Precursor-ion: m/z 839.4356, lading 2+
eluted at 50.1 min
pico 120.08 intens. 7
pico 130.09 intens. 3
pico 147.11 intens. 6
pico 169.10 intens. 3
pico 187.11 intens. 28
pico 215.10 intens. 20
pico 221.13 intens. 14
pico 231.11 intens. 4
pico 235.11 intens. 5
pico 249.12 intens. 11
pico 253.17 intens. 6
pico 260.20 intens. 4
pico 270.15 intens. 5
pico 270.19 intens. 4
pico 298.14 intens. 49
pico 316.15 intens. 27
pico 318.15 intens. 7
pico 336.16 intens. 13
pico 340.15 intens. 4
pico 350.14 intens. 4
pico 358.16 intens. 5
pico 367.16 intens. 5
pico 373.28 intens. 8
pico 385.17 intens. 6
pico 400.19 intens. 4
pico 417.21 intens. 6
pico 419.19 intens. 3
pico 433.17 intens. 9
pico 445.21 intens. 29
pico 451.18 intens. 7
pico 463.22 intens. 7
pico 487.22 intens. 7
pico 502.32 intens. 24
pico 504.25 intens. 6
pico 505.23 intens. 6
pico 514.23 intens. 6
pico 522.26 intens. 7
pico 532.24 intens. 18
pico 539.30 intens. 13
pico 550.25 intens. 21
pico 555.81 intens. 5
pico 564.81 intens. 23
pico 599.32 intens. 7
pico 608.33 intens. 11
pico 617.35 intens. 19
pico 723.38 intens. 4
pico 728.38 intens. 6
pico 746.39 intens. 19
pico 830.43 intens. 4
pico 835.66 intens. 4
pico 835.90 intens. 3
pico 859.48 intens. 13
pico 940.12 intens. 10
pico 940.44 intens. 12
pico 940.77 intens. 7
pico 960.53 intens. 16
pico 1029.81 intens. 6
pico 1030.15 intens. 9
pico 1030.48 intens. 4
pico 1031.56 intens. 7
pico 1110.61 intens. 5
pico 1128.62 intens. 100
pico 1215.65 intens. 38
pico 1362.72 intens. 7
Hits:
#1 DVTFSPATIEN[+0.9840]ELIK 99%
Modified residues: deamidation on N11 | Formula: C75H120N16O27 | Calculated mass: 1676.8509 Da | Precursor mass error: +3.4 ppm | Matched intensity: 81% | Protein: Mesencephalic astrocyte-derived neurotrophic factor (MANF, P55145) | Protein's organism: Homo sapiens | Observed mass: 1676.857 Da
What each peak is: 120.08: immonium F; 130.09: y1-17; 147.11: y1; 169.10: internal PA; 187.11: a2; 215.10: b2; 221.13: internal TF-28; 231.11: internal TF-18; 235.11: internal FS; 249.12: internal TF; 260.20: y2; 270.15: internal PAT; 298.14: b3-18; 316.15: b3; 318.15: internal TFS-18; 336.16: internal TFS; 340.15: internal IEN[+0.9840]-18; 358.16: internal IEN[+0.9840]; 373.28: y3; 445.21: b4-18; 463.22: b4; 502.32: y4; 522.26: a5; 532.24: b5-18; 550.25: b5; 555.81: y10-18^2; 564.81: y10^2; 599.32: y11-18^2; 608.33: y11^2; 617.35: y5; 723.38: y13-18^2; 728.38: y6-18; 746.39: y6; 830.43: precursor-18^2; 859.48: y7; 960.53: y8; 1031.56: y9; 1110.61: y10-18; 1128.62: y10; 1215.65: y11; 1362.72: y12

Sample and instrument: Sample: Homo sapiens. The protein sample was treated with trypsin for digestion. Ions fragmented via HCD.